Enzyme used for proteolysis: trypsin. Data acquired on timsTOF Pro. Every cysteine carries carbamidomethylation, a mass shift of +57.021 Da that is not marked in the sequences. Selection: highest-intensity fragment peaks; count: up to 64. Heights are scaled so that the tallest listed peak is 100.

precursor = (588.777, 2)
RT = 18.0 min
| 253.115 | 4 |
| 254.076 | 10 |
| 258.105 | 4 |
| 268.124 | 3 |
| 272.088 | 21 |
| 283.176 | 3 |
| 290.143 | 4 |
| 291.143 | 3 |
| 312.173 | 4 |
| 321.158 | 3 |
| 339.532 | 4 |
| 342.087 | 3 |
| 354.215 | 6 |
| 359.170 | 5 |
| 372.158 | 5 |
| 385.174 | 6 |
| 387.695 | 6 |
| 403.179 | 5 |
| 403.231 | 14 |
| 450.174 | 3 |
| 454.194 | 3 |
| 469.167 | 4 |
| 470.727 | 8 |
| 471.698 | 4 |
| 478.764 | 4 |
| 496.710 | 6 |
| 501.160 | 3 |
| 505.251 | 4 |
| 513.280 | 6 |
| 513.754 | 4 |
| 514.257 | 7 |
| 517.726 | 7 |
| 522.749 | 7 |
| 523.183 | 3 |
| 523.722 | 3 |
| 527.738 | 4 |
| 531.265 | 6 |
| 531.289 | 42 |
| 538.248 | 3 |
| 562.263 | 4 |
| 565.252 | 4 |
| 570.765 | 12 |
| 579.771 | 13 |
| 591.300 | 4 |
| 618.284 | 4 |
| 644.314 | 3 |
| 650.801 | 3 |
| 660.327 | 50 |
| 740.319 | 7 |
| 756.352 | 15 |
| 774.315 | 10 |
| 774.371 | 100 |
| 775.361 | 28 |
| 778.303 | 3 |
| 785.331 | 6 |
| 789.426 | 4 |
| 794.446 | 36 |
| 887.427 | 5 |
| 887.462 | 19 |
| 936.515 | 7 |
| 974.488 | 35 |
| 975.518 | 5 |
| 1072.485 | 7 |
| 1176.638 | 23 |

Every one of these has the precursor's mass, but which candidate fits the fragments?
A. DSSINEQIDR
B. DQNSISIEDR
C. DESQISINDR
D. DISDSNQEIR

A, sequence DSSINEQIDR. Tally of matched b and y ions: 12 for A, 3 for B, 3 for C and 1 for D.

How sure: 0.99
Matched peaks: 272.09 [b3-18] | 290.14 [y2] | 385.17 [b4-18] | 387.70 [y6^2] | 403.18 [b4] | 403.23 [y3] | 513.28 [y4-18] | 514.26 [y4-17] | 522.75 [y9-17^2] | 531.27 [y9^2] | 531.29 [y4] | 579.77 [precursor-18^2] | 660.33 [y5] | 756.35 [y6-18] | 774.32 [b7] | 774.37 [y6] | 887.43 [b8] | 887.46 [y7] | 974.49 [y8]